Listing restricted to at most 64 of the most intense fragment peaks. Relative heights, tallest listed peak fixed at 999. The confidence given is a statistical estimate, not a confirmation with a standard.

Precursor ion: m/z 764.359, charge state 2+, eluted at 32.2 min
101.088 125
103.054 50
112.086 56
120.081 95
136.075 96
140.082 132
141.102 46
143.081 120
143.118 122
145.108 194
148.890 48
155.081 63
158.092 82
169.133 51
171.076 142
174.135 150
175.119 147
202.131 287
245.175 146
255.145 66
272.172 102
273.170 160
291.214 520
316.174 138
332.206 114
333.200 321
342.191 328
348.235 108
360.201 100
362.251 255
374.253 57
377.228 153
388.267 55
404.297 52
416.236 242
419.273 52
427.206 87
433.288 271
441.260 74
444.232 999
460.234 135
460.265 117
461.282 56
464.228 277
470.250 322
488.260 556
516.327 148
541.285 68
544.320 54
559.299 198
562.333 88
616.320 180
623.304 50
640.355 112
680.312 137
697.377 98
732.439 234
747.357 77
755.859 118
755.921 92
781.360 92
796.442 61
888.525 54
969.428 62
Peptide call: [iTRAQ4plex]-GASQAGMTGYGMPR, high
Elemental formula: C60[13C]3H102N19[15N]O20S2 | Theoretical neutral mass: 1526.7092 Da | Share of listed intensity explained: 42% | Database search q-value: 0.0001 | Residues the ladder does not order: G11-M12
Identified fragments:
* 112.09 = immonium R-NH3
* 136.08 = immonium Y
* 145.11 = cleaved tag
* 158.09 = y1-NH3
* 174.14 = a1
* 175.12 = y1
* 202.13 = b1
* 245.18 = a2
* 255.15 = y2-NH3
* 272.17 = y2
* 273.17 = b2
* 332.21 = a3
* 342.19 = b3-H2O
* 360.20 = b3
* 460.23 = y4
* 460.27 = a4
* 470.25 = b4-H2O
* 488.26 = b4
* 541.29 = b5-H2O
* 559.30 = b5
* 616.32 = b6
* 623.30 = y5
* 680.31 = y6
* 747.36 = b7
* 755.86 = prec-NH3^2
* 781.36 = y7
* 969.43 = y9

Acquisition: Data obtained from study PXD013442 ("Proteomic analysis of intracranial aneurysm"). The material is from Homo sapiens. The sample: material: brain vessel tissue; groups in itraq mix: control and three intracranial aneurysm subgroups (pooled). Proteins were subjected to digestion with trypsin. Measured on LTQ Orbitrap (HCD).